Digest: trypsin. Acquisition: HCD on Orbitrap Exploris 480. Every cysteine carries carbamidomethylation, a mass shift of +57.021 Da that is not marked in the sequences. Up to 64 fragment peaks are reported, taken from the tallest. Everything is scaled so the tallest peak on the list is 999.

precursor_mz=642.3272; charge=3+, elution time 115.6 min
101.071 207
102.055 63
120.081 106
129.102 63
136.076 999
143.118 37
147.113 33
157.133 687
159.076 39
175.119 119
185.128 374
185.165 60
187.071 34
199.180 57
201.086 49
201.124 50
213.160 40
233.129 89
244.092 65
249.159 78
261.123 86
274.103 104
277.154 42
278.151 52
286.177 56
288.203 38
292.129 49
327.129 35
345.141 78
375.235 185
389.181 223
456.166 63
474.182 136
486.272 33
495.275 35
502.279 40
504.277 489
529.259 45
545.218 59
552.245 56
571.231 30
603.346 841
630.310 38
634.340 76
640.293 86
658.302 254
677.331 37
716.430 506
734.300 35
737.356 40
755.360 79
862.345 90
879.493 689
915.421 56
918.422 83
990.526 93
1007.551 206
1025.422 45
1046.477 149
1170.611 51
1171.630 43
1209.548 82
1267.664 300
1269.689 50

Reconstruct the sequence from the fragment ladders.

The precursor appears at m/z 642.3272 with charge 3+; its neutral mass is 1923.960 Da.

y ladder, read from the C-terminal end, beginning with water plus a proton (19.018):
y1 175.119: +156.101 = R
y2 288.203: +113.084 = L/I
y3 375.235: +87.032 = S
y4 504.277: +129.042 = E
y5 603.346: +99.069 = V
y6 716.430: +113.084 = L/I
y7 879.493: +163.063 = Y
y8 1007.551: +128.058 = Q
y9 1170.611: +163.060 = Y
y10 1267.664: +97.053 = P
Subtracting the last y ion from MH+: 657.30 = a gap, left open

b ions in order from the N-terminus, measured from a proton (1.007):
b2 185.128: +184.121 = possibly A + L/I (order not shown)
b3 286.177: +101.049 = T
b(n) 529.259: +243.082 = possibly D + Q, or E + N, or G + W (order not shown)
b(n) 658.302: +129.043 = E
b(n) 755.360: +97.058 = P
b(n) 918.422: +163.062 = Y
b(n) 1046.477: +128.055 = Q
b(n) 1209.548: +163.071 = Y

Result: [gap 184.121]T[gap 243.082]EPYQYLVESLR, incomplete where a mass is shown. L stands for leucine or isoleucine, which have the same mass.

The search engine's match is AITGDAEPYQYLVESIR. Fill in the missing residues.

AI accounts for the 184.121 gap (calc. 184.121).
GDA accounts for the 243.082 gap (calc. 243.086).
Total: 1923.958 Da calculated, 1923.960 Da from the precursor.

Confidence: 99%
Peak assignments:
101.071: imm Q
102.055: imm E
136.076: imm Y
157.133: a2+
159.076: internal-TG
175.119: y1+
185.128: b2+
185.165: internal-LV-CO
187.071: internal-DA
201.086: internal-AE
201.124: internal-SI
213.160: internal-LV
233.129: internal-PY-CO
244.092: internal-GDA
249.159: internal-YL-CO
261.123: internal-PY
274.103: internal-TGD
277.154: internal-YL
286.177: b3+
288.203: y2+
292.129: internal-YQ
345.141: internal-TGDA
375.235: y3+
389.181: internal-PYQ
486.272: y4-H2O+
495.275: y8-H2O++
504.277: y4+
529.259: b6+
552.245: internal-PYQY
603.346: y5+
630.310: a7+
634.340: y10++
640.293: b7-H2O+
658.302: b7+
716.430: y6+
737.356: b8-H2O+
755.360: b8+
879.493: y7+
918.422: b9+
990.526: y8-NH3+
1007.551: y8+
1046.477: b10+
1170.611: y9+
1209.548: b11+
1267.664: y10+